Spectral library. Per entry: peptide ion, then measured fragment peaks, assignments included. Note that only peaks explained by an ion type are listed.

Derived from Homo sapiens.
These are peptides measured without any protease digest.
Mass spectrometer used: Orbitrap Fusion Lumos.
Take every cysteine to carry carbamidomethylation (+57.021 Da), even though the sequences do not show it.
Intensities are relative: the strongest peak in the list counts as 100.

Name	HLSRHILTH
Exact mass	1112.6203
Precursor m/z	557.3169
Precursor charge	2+
ProductMz	Int.	ion
110.071	3	Imm-H
156.076	9	y1
223.155	2	a2
251.150	2	b2
257.124	5	y2
370.207	2	y3
716.429	1	a6
744.425	4	b6
829.512	2	a7
857.509	11	b7
863.483	8	y7
940.544	9	b8-H2O
958.557	12	b8
976.567	9	y8
1113.622	100	prec
$$$$
How sure: 99%

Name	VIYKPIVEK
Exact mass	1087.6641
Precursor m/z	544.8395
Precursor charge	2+
ProductMz	Int.	ion
129.102	18	y1-H2O
130.086	2	y1-NH3
136.076	4	Imm-Y
147.113	6	y1
185.164	20	a2
213.159	10	b2
258.144	3	y2-H2O
276.154	2	y2
375.224	2	y3
585.359	21	y5
713.456	10	y6
813.523	2	b7
858.510	2	y7-H2O
876.517	63	y7
942.564	3	b8
989.598	19	y8
1088.669	100	prec
$$$$
How sure: 99%

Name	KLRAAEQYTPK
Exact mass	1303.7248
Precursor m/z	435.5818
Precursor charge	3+
ProductMz	Int.	ion
129.102	44	y1-H2O
136.076	24	Imm-Y
147.112	12	y1
226.155	16	y2-H2O
244.165	59	y2
345.212	8	y3
508.275	11	y4
652.378	23	b6-NH3
669.404	22	b6
780.435	61	b7-NH3
797.462	25	b7
943.494	25	b8-NH3
1044.536	12	b9-NH3
1061.572	11	b9
1063.550	10	y9
1158.623	30	b10
1176.635	100	y10
1304.727	51	prec
$$$$
How sure: 99%